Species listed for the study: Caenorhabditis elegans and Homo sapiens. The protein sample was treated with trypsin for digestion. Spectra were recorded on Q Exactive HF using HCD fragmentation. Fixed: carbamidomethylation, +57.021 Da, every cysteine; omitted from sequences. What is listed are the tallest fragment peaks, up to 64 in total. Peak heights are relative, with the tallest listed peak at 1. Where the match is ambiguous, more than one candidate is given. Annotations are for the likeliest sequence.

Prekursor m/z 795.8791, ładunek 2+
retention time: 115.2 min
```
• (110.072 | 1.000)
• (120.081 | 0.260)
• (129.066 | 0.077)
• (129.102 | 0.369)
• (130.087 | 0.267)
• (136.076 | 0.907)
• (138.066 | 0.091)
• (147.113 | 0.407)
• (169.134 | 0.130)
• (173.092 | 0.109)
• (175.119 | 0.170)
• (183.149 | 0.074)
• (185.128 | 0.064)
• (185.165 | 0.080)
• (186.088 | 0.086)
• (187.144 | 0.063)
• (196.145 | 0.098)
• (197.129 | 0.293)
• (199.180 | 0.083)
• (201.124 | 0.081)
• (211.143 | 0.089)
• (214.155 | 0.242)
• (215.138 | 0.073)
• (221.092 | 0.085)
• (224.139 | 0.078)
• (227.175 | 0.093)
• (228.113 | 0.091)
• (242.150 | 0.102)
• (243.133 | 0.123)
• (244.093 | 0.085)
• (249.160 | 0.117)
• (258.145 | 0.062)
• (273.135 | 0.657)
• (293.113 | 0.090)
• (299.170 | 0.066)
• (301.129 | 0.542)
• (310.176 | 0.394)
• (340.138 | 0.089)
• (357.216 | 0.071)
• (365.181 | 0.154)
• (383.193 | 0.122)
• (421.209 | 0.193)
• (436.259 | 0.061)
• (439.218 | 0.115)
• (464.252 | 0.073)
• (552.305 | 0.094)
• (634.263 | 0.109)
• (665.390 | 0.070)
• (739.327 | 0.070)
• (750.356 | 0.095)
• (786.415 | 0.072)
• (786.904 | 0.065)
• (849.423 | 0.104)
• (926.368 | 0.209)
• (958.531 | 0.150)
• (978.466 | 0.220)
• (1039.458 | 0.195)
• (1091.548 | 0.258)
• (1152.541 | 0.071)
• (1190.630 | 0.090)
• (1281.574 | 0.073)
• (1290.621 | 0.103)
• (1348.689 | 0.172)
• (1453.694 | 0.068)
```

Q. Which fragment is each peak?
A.
- 147.11: y1 +K
- 310.18: y2 +Y
- 439.22: y3 +E
- 552.31: y4 +I
- 665.39: y5 +L
- 1290.62: y10
- 1453.69: y11 +Y
- 301.13: b2 +HY
- 634.26: b5 +GFE
- 926.37: b7 +YE
- 1039.46: b8 +L
- 1152.54: b9 +I
- 1281.57: b10 +E
- 129.10: y1-H2O
- 130.09: y1-NH3
- 421.21: y3-H2O
- 340.14: b3-H2O
- 273.14: a2
- 199.18: int. LI-CO
- 215.14: int. EL-CO
- 221.09: int. YG
- 227.18: int. LI
- 243.13: int. EL
- 293.11: int. EY
- 110.07: Imm-H
- 120.08: Imm-F
- 136.08: Imm-Y

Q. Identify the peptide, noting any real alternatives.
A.
1. HYGFEYELIEYK - almost certain, 99%

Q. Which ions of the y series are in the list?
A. y1, y2, y3, y4, y5, y10 and y11.

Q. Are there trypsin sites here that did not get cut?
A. No missed cleavages.

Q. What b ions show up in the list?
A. b2, b5, b7, b8, b9 and b10.